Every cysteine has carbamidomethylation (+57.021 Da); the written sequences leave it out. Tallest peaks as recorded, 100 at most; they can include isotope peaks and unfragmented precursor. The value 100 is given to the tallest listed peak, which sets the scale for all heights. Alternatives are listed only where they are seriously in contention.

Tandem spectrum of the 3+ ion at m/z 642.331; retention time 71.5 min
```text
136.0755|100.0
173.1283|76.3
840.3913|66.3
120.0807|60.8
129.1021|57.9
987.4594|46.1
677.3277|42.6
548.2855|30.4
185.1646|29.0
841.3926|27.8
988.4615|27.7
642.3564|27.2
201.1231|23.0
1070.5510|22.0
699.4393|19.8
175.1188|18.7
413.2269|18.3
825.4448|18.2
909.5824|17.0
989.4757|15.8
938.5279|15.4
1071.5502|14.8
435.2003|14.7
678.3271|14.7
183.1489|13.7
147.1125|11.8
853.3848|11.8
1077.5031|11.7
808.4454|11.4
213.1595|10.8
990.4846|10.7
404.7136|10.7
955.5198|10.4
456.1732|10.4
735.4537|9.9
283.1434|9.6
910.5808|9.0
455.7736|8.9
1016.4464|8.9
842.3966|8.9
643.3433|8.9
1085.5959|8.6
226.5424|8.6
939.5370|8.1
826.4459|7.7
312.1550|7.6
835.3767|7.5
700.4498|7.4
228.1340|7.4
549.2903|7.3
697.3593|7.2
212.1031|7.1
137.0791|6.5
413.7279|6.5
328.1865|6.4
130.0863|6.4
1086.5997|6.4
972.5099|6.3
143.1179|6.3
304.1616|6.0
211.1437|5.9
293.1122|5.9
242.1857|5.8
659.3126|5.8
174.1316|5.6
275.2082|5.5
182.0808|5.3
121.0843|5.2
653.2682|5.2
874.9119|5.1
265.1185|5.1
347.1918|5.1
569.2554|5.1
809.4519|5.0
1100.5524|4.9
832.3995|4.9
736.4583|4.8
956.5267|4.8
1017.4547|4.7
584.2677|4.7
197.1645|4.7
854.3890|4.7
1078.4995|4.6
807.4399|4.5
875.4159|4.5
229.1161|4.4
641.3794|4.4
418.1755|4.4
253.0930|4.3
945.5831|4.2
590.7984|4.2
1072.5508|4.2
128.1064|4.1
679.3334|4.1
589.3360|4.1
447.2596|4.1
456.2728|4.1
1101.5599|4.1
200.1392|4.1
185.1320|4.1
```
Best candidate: KIKPNEDIFYELMER
ID confidence: 0.99
Other contenders: none in contention
PTMs: none | Monoisotopic mass: 1923.9764 Da | Bond coverage: 9 of 14 | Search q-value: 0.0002
Assigned peaks: 136.0755 imm. Y, 840.3913 y6, 120.0807 imm. F, 987.4594 y7, 677.3277 y5, 548.2855 y4, 841.3926 y6 isotope, 988.4615 y7 isotope, 201.1231 DI-CO internal, 175.1188 y1, 413.2269 b7²⁺, 825.4448 b7, 938.5279 b8, 435.2003 y3, 678.3271 y5 isotope, 404.7136 b7-NH3²⁺, 456.1732 PNED internal, 842.3966 y6 2nd isotope, 1085.5959 b9, 939.5370 b8 isotope, 826.4459 b7 isotope, 549.2903 y4 isotope, 212.1031 PN internal, 137.0791 imm. Y isotope, 413.7279 b7²⁺ isotope, 1086.5997 b9 isotope, 304.1616 y2, 293.1122 YE internal, 242.1857 b2, 659.3126 y5-H2O, 121.0843 imm. F isotope, 265.1185 YE-CO internal, 569.2554 PNEDI internal, 1100.5524 y8, 807.4399 b7-H2O, 229.1161 DI internal, 418.1755 y3-NH3, 679.3334 y5 2nd isotope, 1101.5599 y8 isotope
Apparently also in the isolation window: SRM(+15.99)DFLSYPLPDVLKK (3+), giving 147.1125 y1, 275.2082 y2, 653.2682 b5, 699.4393 y6, 853.3848 b7, 1016.4464 b8

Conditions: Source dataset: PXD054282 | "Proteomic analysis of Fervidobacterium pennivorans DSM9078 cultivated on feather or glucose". Biological source: Fervidobacterium pennivorans DSM 9078. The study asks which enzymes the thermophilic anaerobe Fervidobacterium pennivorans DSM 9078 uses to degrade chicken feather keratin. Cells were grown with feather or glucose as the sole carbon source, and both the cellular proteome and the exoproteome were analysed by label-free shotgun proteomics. The sample was digested using trypsin. Instrument of acquisition: Orbitrap Exploris 480.